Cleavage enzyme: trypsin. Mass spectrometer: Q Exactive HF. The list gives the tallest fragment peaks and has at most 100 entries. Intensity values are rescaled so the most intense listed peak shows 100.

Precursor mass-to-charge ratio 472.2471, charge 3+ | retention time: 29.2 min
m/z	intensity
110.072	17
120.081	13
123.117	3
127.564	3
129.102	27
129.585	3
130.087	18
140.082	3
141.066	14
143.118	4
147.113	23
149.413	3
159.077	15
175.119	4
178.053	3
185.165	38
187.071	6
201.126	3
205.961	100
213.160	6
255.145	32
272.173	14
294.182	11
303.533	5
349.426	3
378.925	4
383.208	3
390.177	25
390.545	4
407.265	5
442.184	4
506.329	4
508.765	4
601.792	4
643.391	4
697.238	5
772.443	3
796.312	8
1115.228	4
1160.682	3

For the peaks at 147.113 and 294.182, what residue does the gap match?
Difference 147.069, in line with phenylalanine (F) (residue mass 147.068).

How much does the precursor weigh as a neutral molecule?
It is 1413.719 Da, since (m/z − 1.00728) × 3 gives that value.

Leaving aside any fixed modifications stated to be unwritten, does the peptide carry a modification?
The answer is no.

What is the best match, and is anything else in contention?
IVGEDEEHVIFK
Confidence: 0.99

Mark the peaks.
110.072,H immonium
120.081,F immonium
129.102,y1-H2O
130.087,y1-NH3
147.113,y1
185.165,a2
213.160,b2
294.182,y2
407.265,y3
506.329,y4
508.765,y8 2+
601.792,y10 2+
643.391,y5
772.443,y6

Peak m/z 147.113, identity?
That's y1 at m/z 147.113, in other words the last residue (K), charge 1+.

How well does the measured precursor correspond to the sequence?
Calculated m/z 472.2453 implies an error of +3.9 ppm.